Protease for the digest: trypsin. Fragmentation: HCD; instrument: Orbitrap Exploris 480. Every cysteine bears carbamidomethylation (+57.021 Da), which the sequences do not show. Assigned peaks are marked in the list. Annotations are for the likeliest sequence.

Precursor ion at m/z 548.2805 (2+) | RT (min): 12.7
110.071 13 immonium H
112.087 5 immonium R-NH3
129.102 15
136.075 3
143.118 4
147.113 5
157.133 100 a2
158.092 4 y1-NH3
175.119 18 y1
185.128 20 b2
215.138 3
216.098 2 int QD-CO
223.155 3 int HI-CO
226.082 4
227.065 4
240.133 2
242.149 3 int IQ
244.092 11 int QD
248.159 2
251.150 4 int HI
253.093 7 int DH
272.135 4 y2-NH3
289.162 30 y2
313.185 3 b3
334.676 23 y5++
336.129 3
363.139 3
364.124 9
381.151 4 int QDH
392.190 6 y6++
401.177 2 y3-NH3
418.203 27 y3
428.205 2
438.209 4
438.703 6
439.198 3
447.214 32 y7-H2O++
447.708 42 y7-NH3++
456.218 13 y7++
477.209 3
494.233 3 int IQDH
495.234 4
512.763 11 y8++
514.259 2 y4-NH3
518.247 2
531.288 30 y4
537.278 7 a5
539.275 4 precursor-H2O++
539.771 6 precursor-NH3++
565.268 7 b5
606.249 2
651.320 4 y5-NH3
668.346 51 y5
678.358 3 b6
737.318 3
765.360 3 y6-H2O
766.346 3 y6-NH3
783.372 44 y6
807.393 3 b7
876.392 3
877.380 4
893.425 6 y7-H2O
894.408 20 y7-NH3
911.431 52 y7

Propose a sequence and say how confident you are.
AIQDHIENR [99%]

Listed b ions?
b2, b3, b5, b6 and b7.

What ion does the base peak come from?
m/z 157.133 is identified as a2, representing the first 2 residues (AI), charge 1+, minus CO.

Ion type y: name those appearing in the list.
y1, y2, y3, y4, y5, y6, y7 and y8.